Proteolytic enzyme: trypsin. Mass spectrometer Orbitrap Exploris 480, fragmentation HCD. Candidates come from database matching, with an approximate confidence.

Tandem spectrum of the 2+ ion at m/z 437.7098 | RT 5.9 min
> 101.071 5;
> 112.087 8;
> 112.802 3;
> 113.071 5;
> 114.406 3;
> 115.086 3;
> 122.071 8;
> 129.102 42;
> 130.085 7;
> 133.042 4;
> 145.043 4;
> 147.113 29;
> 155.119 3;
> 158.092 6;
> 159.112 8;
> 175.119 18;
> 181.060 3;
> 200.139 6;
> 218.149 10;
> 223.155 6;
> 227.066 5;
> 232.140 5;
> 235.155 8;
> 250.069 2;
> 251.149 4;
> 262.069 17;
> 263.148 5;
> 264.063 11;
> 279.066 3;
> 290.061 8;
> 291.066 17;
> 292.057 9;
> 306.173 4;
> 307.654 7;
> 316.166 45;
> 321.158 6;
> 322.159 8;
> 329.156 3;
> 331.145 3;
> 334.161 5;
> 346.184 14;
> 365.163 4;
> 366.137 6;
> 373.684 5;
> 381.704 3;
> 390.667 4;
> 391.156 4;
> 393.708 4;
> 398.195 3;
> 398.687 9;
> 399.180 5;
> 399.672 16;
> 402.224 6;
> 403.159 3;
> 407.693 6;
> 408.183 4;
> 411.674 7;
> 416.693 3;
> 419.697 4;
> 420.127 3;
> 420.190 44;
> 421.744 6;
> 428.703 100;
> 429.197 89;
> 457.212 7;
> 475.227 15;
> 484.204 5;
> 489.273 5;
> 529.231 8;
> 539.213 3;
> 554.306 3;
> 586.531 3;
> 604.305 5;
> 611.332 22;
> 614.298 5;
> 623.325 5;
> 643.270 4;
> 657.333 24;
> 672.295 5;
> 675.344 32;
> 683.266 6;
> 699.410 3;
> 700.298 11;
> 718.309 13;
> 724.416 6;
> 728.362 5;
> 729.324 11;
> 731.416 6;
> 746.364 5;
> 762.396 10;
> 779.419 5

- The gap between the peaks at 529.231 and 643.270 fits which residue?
  Here the gap is 114.039, a match for asparagine (N) with its residue mass of 114.043.

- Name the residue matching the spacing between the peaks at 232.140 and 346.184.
  gap=114.044; residue=asparagine (N); residue mass=114.043

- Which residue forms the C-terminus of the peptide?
  Arginine [R].

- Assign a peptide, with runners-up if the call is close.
  QDRENGR
Match confidence: almost certain, 99%

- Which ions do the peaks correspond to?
  101.07 [a1]; 112.09 [R-NH3 immonium]; 158.09 [y1-NH3]; 175.12 [y1]; 227.07 [b2-NH3]; 232.14 [y2]; 307.65 [y5-NH3²⁺]; 316.17 [y5²⁺]; 329.16 [y3-NH3]; 346.18 [y3]; 365.16 [y6-NH3²⁺]; 373.68 [y6²⁺]; 428.70 [prec-H2O²⁺]; 429.20 [prec-NH3²⁺]; 457.21 [y4-H2O]; 475.23 [y4]; 529.23 [b4]; 614.30 [y5-NH3]; 643.27 [b5]; 683.27 [b6-NH3]; 700.30 [b6]; 729.32 [y6-NH3]; 746.36 [y6]